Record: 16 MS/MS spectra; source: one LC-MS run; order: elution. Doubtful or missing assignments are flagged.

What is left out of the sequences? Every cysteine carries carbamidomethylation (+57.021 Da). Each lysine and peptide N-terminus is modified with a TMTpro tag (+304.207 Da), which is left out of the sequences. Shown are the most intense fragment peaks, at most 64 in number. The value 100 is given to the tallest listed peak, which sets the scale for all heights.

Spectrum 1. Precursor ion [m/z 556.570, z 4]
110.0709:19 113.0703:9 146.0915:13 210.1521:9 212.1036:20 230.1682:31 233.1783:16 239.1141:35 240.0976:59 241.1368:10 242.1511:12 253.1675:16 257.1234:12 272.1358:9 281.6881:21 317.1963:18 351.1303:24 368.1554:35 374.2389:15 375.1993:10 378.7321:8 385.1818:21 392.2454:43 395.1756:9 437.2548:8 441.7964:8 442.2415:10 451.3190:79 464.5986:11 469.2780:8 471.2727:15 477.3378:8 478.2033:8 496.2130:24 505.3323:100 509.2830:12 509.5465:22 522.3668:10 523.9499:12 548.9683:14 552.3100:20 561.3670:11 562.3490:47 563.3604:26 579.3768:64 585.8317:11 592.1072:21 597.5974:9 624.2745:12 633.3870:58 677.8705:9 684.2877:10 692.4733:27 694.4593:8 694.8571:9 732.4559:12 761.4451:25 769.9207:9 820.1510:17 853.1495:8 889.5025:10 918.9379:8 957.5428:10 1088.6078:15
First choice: SLQQQQQQQQLQK isolated at M+2, high
Bonds covered: 7 of 12
Ions assigned:
ion	m/z
internal QQQ	385.1818
b1	392.2454
y1	451.3190
a2	477.3378
b2	505.3323
y2-H2O	561.3670
y2-NH3	562.3490
y2	579.3768
b3	633.3870
b4	761.4451
b5	889.5025

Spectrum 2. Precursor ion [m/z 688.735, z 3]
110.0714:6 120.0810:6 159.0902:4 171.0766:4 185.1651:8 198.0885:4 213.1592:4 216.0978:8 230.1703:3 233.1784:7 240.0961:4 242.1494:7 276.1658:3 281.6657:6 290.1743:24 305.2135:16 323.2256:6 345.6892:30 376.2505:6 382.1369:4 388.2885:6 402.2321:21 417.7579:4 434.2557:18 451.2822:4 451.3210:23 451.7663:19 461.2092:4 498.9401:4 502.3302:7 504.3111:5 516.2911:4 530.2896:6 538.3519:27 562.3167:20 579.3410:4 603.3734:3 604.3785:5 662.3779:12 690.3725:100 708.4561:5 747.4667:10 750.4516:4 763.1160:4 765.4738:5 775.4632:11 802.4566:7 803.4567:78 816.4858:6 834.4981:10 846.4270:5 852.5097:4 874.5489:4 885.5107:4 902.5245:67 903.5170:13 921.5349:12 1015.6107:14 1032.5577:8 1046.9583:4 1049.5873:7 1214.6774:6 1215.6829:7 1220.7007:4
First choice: unassigned

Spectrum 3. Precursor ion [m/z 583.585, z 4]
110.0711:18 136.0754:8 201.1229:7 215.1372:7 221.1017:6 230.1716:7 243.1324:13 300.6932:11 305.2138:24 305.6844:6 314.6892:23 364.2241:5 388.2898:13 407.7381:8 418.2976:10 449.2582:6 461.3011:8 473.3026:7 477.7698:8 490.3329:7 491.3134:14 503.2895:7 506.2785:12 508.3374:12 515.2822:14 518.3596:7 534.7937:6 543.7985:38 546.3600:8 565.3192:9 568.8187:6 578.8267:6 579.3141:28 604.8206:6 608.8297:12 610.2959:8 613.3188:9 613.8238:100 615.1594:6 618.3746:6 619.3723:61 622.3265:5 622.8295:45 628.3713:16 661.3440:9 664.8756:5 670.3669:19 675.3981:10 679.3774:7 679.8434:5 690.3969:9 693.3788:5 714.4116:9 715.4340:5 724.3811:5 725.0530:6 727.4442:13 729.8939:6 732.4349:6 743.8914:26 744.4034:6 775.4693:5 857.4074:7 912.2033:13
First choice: VSHVSTGGGASLELLE(-h2o)GK, medium
Ions assigned:
ion	m/z
imm(H)	110.0711
internal SL	201.1229
internal LE-CO	215.1372
internal LE	243.1324
cleaved tag	305.2138
b3-H2O(2+)	305.6844
b3(2+)	314.6892
b4(2+)	364.2241
b5(2+)	407.7381
b6-H2O(2+)	449.2582
b2-H2O	473.3026
b7-H2O(2+)	477.7698
y2-H2O	490.3329
b2	491.3134
b8-H2O(2+)	506.2785
y2	508.3374
b8(2+)	515.2822
b9-H2O(2+)	534.7937
b9(2+)	543.7985
b10(2+)	579.3141
b11-H2O(2+)	613.8238
y3	619.3723
b11(2+)	622.8295
b3	628.3713
b12-H2O(2+)	670.3669
b12(2+)	679.3774
y4-NH3	715.4340
b4	727.4442
b13(2+)	743.8914

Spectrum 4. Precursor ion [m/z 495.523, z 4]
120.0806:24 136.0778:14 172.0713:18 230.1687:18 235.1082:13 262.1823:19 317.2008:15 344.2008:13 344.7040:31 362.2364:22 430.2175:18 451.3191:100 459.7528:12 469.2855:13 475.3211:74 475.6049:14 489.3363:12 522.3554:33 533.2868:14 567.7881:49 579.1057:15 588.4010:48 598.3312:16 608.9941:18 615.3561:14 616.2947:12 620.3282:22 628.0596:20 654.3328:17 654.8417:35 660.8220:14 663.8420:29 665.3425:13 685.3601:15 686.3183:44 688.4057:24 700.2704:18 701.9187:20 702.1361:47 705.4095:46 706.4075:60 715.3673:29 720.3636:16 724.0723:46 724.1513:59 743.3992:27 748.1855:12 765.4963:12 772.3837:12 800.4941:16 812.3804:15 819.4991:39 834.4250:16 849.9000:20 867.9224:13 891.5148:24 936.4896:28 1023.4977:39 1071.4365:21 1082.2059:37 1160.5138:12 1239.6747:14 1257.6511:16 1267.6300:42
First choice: GILAADESVGSMAK + a sodium ion in place of a proton (+21.982 Da) (site open), fairly high
Ions assigned:
ion	m/z
b1	362.2364
y1	451.3191
b2	475.3211
y2	522.3554
y8(2+)	567.7881
b3	588.4010
y9-H2O(2+)	616.2947
y10(2+)	660.8220
b10	1239.6747

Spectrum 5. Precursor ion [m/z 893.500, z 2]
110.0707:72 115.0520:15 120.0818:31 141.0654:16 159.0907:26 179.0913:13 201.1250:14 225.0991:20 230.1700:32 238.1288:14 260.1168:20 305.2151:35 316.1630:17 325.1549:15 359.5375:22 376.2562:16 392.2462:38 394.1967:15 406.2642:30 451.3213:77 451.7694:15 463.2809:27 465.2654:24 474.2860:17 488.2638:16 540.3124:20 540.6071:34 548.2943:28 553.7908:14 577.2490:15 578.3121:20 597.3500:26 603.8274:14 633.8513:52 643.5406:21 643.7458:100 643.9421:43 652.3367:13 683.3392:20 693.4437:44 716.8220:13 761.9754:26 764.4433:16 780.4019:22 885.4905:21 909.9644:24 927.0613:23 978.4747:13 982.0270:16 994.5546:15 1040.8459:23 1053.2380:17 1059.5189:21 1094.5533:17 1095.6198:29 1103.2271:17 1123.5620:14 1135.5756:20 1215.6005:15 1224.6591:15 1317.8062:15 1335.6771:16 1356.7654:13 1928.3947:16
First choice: SADTLWDIQ(deam)K, high
Bonds covered: 6 of 9
Ions assigned:
ion	m/z
imm(W)	159.0907
cleaved tag	305.2151
b1	392.2462
y1	451.3213
b2	463.2809
b3	578.3121
y3	693.4437
y5	994.5546
b9	1335.6771

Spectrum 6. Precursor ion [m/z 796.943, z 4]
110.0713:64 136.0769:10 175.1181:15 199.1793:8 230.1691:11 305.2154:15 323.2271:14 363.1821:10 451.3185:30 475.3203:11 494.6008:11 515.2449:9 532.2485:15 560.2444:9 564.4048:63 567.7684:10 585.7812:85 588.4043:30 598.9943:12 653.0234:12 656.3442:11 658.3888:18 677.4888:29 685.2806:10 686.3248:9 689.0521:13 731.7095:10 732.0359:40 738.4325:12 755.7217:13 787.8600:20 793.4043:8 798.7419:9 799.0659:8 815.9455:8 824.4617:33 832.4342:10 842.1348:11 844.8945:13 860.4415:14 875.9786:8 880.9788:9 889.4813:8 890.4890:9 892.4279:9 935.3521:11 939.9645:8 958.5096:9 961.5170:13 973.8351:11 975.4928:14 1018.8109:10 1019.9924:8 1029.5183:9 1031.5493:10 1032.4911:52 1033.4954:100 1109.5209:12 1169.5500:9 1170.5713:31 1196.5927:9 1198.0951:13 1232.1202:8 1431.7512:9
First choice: LGLPDENKGDMHYDAEIILK isolated at M+1, high
Bonds covered: 11 of 19
Ions assigned:
ion	m/z
imm(H)	110.0713
imm(Y)	136.0769
cleaved tag	305.2154
y1	451.3185
b2	475.3203
y2	564.4048
b3	588.4043
y3	677.4888
b14(3+)	732.0359
b8(2+)	738.4325
b15(3+)	755.7217
b16(3+)	798.7419
b10-NH3(2+)	815.9455
b10(2+)	824.4617
b11-H2O(2+)	880.9788
b12(2+)	958.5096
b13-NH3(2+)	1031.5493

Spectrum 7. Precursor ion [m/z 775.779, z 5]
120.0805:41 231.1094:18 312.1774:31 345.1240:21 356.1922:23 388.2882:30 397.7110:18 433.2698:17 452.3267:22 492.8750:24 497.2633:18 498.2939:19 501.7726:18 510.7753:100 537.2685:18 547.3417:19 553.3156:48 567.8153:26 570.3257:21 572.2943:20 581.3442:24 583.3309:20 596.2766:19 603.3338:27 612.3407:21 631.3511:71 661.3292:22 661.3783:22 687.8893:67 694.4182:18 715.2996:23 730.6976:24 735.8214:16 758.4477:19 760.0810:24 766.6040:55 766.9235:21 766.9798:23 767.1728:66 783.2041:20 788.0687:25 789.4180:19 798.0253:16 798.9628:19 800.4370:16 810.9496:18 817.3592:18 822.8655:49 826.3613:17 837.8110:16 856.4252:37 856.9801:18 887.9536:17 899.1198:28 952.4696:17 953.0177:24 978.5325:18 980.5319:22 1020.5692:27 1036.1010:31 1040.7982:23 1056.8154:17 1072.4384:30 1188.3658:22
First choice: TYSHLNIAGLVGSIDNDFCGTDM(ox)TIGTDSALHR isolated at M+3, low
Ions assigned:
ion	m/z
imm(F)	120.0805
y2	312.1774
internal NIAG	356.1922
b6-H2O(2+)	501.7726
b6(2+)	510.7753
y5	583.3309
b9(2+)	631.3511
b10(2+)	687.8893
b13-H2O(2+)	800.4370
y15-NH3(2+)	817.3592
y8	856.4252
b14-H2O(2+)	856.9801
b16(2+)	980.5319

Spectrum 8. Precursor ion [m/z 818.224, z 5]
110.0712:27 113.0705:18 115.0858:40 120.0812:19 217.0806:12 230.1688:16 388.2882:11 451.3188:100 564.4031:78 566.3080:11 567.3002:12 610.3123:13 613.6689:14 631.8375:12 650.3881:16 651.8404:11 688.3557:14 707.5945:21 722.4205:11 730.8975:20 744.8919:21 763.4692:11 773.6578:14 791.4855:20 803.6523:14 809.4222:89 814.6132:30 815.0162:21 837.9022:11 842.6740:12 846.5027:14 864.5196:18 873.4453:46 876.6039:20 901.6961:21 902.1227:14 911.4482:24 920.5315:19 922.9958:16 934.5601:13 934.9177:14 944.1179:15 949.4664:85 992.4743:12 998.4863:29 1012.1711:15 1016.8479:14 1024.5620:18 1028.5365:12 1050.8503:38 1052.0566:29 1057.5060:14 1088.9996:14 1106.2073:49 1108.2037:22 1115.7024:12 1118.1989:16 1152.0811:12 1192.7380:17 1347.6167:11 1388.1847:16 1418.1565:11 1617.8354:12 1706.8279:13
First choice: TMLITHMQDLQEVTQ(deam)DLHYENFRSERLK isolated at M+2, very low / TMLITHMQDLQEVTQDLHYEN(deam)FRSERLK isolated at M+2, very low / TMLITHMQDLQ(deam)EVTQDLHYENFRSERLK isolated at M+2, very low / TMLITHMQDLQEVTQDLHYENFRSERLK isolated at M+3, very low
Either deamidation, or the instrument picked a heavier isotope.
Ions assigned (first sequence):
ion	m/z
imm(H)	110.0712
imm(F)	120.0812
y1	451.3188
y2	564.4031
b3	650.3881
b9(2+)	688.3557
b10(2+)	744.8919
b4	763.4692
b5-H2O	846.5027
b5	864.5196
b12(2+)	873.4453
b20(3+)	911.4482
b13(2+)	922.9958
b21(3+)	949.4664
b22(3+)	998.4863
y24(3+)	1108.2037
b17(2+)	1152.0811

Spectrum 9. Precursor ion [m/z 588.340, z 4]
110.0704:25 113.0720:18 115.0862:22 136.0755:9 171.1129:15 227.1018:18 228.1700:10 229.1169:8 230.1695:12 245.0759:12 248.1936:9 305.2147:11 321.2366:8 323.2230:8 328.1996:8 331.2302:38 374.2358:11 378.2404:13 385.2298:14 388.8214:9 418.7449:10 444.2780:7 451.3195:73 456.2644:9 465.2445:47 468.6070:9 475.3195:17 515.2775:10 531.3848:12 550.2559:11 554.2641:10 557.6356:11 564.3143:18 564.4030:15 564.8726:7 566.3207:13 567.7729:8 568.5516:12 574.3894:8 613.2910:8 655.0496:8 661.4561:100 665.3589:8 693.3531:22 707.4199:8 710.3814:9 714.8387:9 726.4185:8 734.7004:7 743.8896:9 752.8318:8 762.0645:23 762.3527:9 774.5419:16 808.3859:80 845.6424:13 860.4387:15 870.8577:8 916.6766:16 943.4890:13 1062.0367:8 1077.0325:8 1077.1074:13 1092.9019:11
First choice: CVEDPETGLRLLPLK isolated at M+2, fairly high
Bonds covered: 8 of 14
Ions assigned:
ion	m/z
internal GL	171.1129
internal PE	227.1018
internal VE	229.1169
internal ED	245.0759
cleaved tag	305.2147
y3(2+)	331.2302
y1	451.3195
b1	465.2445
b2	564.3143
y2	564.4030
y3	661.4561
a3	665.3589
b3	693.3531
y4	774.5419
b4	808.3859

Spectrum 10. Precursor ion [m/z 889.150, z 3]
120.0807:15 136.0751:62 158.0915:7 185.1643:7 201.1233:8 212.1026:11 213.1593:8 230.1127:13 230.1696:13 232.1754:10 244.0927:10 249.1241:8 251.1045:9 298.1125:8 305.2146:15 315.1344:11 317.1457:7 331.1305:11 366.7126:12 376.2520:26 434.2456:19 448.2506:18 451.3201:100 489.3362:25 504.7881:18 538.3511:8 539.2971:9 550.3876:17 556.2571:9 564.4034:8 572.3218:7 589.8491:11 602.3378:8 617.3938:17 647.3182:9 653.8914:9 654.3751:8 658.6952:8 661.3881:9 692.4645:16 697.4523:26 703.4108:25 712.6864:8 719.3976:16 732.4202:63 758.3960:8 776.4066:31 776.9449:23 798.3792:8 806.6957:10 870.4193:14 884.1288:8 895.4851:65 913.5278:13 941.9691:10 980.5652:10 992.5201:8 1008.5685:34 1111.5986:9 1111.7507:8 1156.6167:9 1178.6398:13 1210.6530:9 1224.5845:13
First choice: AIQDYLSTQLAQDSEFVK isolated at M+1, high
Bonds covered: 11 of 17
Ions assigned:
ion	m/z
imm(F)	120.0807
imm(Y)	136.0751
internal LS	201.1233
internal TQ-H2O	212.1026
internal TQ	230.1127
internal QD	244.0927
cleaved tag	305.2146
internal STQ	317.1457
b1	376.2520
y1	451.3201
b2	489.3362
y2	550.3876
b3	617.3938
y3	697.4523
b4	732.4202
b5	895.4851
y5	913.5278
b6	1008.5685
y7	1156.6167
b8-H2O	1178.6398

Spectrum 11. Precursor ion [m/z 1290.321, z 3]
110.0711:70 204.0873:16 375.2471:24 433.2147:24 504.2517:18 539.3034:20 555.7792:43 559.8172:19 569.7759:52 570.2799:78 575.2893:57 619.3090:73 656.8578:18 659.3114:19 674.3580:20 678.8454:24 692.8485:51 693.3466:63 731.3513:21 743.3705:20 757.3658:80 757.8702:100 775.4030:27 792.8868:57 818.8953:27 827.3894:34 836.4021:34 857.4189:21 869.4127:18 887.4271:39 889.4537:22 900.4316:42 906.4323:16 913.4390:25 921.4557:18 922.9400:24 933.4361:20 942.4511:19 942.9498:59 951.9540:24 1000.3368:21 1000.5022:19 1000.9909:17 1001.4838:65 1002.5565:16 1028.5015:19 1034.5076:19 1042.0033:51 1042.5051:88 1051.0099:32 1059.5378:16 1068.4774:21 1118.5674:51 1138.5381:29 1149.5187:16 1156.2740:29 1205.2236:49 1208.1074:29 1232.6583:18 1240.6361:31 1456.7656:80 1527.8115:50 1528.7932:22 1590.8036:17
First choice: YAGEFEHVFEASTAGVTLQAPQLDINTVAAGGGSR isolated at M+1, fairly high
Bonds covered: 14 of 34
Ions assigned:
ion	m/z
imm(H)	110.0711
y5	433.2147
y6	504.2517
b7(2+)	569.7759
b7(2+) 13C	570.2799
y7	575.2893
b8(2+)	619.3090
y8	674.3580
b9(2+)	692.8485
b9(2+) 13C	693.3466
b10(2+)	757.3658
b10(2+) 13C	757.8702
y9	775.4030
b11(2+)	792.8868
b12-H2O(2+)	827.3894
b12(2+)	836.4021
y10	889.4537
b14-H2O(2+)	913.4390
b6	1001.4838
b17-H2O(2+)	1042.0033
b17-H2O(2+) 13C	1042.5051
b17(2+)	1051.0099
b7	1138.5381

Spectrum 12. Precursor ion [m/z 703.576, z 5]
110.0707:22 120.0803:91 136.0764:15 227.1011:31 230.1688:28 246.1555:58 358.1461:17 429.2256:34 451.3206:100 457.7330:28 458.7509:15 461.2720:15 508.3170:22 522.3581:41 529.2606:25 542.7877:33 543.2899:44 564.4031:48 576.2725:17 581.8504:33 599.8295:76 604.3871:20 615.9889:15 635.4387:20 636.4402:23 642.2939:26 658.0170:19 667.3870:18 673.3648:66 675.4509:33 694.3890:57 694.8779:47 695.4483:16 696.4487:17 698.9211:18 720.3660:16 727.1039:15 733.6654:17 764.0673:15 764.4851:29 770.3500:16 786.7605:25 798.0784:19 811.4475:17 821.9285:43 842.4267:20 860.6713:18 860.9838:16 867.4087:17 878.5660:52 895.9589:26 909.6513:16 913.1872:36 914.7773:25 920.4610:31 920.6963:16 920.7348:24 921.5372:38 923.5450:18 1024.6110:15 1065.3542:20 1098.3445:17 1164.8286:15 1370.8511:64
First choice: GETHQGIGLFPSNFVTADLTAEPEMIK isolated at M+3, fairly high
Bonds covered: 8 of 26
Ions assigned:
ion	m/z
imm(H)	110.0707
imm(F)	120.0803
b5(2+)	429.2256
y1	451.3206
b6(2+)	457.7330
y5(2+)	461.2720
b8(2+)	542.7877
b8(2+) 13C	543.2899
y2	564.4031
y3	695.4483
y3 13C	696.4487
b13(2+)	821.9285
y5	921.5372

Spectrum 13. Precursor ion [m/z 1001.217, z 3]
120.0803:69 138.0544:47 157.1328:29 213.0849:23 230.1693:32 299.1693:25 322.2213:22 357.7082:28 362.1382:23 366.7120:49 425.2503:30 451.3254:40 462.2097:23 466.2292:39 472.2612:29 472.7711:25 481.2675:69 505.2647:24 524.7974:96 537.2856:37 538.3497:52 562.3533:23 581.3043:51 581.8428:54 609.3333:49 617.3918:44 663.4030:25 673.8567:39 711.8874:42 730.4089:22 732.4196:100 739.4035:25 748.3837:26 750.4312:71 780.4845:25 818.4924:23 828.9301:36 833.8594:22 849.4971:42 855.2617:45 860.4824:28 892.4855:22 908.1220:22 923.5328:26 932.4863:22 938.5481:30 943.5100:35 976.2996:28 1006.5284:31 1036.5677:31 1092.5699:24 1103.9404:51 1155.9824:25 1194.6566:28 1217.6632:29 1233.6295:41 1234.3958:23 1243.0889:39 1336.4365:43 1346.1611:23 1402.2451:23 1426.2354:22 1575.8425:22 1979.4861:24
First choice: EVTALTSQTEMLRAQ(deam)VSALESK, low / EVTALTSQ(deam)TEMLRAQVSALESK, very low
Ions assigned (first sequence):
ion	m/z
y1	451.3254
y2	538.3497
y4	780.4845
b5	818.4924
y6	938.5481
y17(2+)	1092.5699
b9-H2O	1217.6632

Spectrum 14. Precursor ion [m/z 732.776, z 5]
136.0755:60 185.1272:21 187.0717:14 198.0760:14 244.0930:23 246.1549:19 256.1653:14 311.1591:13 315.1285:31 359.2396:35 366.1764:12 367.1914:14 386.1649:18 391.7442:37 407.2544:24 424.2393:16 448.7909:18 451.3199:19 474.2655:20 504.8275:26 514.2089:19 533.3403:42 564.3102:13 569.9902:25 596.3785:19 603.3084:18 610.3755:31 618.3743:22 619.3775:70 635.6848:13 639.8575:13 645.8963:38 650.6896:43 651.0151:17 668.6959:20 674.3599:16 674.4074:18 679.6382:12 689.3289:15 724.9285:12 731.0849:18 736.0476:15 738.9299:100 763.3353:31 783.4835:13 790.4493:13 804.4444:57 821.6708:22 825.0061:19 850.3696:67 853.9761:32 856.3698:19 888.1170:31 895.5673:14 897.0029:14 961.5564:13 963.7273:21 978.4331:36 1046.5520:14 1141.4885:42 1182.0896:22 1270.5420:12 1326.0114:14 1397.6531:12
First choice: VLGAHILGPGAGEMVNEAALALEYGASCEDIAR isolated at M+1, high
Bonds covered: 20 of 32
Ions assigned:
ion	m/z
imm(Y)	136.0755
internal AL	185.1272
internal GE	187.0717
internal NE	244.0930
y2	246.1549
internal AAL	256.1653
internal NEA	315.1285
y3	359.2396
internal NEAA	386.1649
b5(2+)	391.7442
y4	474.2655
b7(2+)	504.8275
b8(2+)	533.3403
y5	603.3084
b10(2+)	610.3755
b11(2+)	645.8963
b12(2+)	674.4074
b13(2+)	738.9299
y6	763.3353
b14(2+)	804.4444
y7	850.3696
b15(2+)	853.9761
b6	895.5673
y9	978.4331
b19(2+)	1046.5520
y10	1141.4885
y11	1270.5420

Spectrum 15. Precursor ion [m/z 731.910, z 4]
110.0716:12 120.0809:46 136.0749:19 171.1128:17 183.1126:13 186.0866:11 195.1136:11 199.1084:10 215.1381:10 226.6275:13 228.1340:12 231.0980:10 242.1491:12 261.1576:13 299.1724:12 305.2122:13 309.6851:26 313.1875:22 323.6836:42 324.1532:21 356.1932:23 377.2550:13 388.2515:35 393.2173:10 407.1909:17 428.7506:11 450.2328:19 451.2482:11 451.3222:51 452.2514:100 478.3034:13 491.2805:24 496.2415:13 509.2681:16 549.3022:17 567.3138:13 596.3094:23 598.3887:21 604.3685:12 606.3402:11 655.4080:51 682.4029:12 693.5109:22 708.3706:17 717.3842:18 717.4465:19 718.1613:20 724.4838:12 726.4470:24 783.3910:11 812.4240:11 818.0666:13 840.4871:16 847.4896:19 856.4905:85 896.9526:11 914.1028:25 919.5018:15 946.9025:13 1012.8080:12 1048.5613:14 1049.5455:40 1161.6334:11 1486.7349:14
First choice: M(ox)PPPLPTRVDFSLAGALN(deam)AGFK, low / M(ox)PPPLPTRVDFSLAGALNAGFK isolated at M+1, very low
Either deamidation, or the instrument picked a heavier isotope.
Ions assigned (first sequence):
ion	m/z
imm(F)	120.0809
internal LAG	242.1491
cleaved tag	305.2122
internal LAGA	313.1875
y1	451.3222
b1	452.2514
b2	549.3022
y2	598.3887
y3	655.4080
y4	726.4470
b5	856.4905

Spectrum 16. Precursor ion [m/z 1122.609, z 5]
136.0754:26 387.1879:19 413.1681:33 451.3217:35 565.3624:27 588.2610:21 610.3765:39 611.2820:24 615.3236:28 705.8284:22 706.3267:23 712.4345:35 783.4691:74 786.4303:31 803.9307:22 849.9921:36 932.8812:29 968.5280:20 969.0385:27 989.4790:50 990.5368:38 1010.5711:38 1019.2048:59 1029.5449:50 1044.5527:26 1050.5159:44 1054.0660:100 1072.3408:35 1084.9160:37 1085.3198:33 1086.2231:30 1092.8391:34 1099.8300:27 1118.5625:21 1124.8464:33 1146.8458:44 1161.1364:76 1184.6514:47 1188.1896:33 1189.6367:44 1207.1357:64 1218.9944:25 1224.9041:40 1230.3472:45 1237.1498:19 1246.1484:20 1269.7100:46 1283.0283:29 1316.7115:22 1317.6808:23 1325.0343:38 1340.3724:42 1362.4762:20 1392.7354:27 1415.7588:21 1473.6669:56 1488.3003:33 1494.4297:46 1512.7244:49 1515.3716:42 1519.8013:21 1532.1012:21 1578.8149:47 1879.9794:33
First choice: LQIQCVVEDDKVGTDLLEEEITKFEEHVQSVDIAAFNK isolated at M+3, low
Ions assigned:
ion	m/z
y1	451.3217
y2	565.3624
y3	712.4345
y4	783.4691
b11(2+)	969.0385

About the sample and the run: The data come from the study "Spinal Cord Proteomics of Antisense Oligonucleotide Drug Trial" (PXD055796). Source organism: Homo sapiens. Proteolysis was carried out with trypsin. Tandem mass spectra were obtained on Orbitrap Astral by means of HCD fragmentation.